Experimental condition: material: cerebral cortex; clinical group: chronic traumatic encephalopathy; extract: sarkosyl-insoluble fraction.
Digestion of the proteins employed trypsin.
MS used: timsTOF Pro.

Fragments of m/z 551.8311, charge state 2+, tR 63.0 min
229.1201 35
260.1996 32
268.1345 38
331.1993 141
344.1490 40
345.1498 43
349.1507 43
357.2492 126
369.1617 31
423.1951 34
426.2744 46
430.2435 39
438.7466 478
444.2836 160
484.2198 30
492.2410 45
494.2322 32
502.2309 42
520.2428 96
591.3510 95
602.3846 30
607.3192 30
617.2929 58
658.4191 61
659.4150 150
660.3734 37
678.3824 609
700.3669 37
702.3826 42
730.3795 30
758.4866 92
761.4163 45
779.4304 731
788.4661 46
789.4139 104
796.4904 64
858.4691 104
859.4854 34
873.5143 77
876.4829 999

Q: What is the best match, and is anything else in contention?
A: LIPTSFSPLK 0.99

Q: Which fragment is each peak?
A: 260.1996 = y2, 357.2492 = y3, 426.2744 = y4-H2O, 438.7466 = y8++, 444.2836 = y4, 520.2428 = int. PTSFS, 591.3510 = y5, 617.2929 = int. PTSFSP, 660.3734 = y6-H2O, 678.3824 = y6, 761.4163 = y7-H2O, 779.4304 = y7, 858.4691 = y8-H2O, 876.4829 = y8